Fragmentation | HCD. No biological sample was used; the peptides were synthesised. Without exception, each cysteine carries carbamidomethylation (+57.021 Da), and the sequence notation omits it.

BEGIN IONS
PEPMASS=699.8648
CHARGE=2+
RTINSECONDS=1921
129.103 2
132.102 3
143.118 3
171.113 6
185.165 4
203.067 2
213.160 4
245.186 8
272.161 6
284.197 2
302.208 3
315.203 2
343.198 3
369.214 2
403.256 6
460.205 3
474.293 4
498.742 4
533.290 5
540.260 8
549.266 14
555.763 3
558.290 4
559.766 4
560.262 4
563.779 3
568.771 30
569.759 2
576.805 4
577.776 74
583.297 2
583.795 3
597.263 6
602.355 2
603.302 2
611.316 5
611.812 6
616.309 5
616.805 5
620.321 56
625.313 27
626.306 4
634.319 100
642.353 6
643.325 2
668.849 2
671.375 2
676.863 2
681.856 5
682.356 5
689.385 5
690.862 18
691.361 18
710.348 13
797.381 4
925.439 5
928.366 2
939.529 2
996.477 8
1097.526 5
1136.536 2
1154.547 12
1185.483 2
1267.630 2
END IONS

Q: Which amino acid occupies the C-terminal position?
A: L/I (leucine or isoleucine).

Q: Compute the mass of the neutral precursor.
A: It comes to 1397.715 Da, via (m/z − 1.00728) × 2.

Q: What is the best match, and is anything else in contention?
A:
1. DSKEHLSQATGIL [confident]

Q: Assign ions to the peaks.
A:
| m/z | ion |
|---|---|
| 634.319 | b12²⁺ |
| 577.776 | b11²⁺ |
| 568.771 | b11-H2O²⁺ |
| 625.313 | b12-H2O²⁺ |
| 690.862 | precursor-H2O²⁺ |
| 691.361 | precursor-H2O²⁺ 13C |
| 549.266 | b10²⁺ |
| 710.348 | b6 |
| 1154.547 | b11 |
| 996.477 | b9 |
| 245.186 | y2 |
| 540.260 | b10-H2O²⁺ |
| 403.256 | y4 |
| 171.113 | internal-GI |
| 642.353 | y12²⁺ |
| 597.263 | b5 |
| 272.161 | internal-TGI |
| 682.356 | a6 |
| 689.385 | y7 |
| 925.439 | b8 |
| 1097.526 | b10 |
| 498.742 | b9²⁺ |
| 797.381 | b7 |
| 474.293 | y5 |
| 343.198 | internal-ATGI |
| 143.118 | internal-GI-CO |
| 132.102 | y1 |
| 302.208 | y3 |
| 460.205 | b4 |
| 602.355 | y6 |
| 1267.630 | b12 |
| 284.197 | y3-H2O |
| 203.067 | b2 |
| 1136.536 | b11-H2O |
| 671.375 | y7-H2O |
| 939.529 | y9 |

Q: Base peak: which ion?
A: m/z 634.319, ion b12²⁺, the first 12 residues (DSKEHLSQATGI), charge 2+.

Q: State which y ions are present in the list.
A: y1, y2, y3, y4, y5, y6, y7, y9 and y12.

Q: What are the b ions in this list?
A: b2, b4, b5, b6, b7, b8, b9, b10, b11 and b12.

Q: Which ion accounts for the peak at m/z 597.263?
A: The ion at m/z 597.263 is b5, corresponding to the first 5 residues (DSKEH), charge 1+.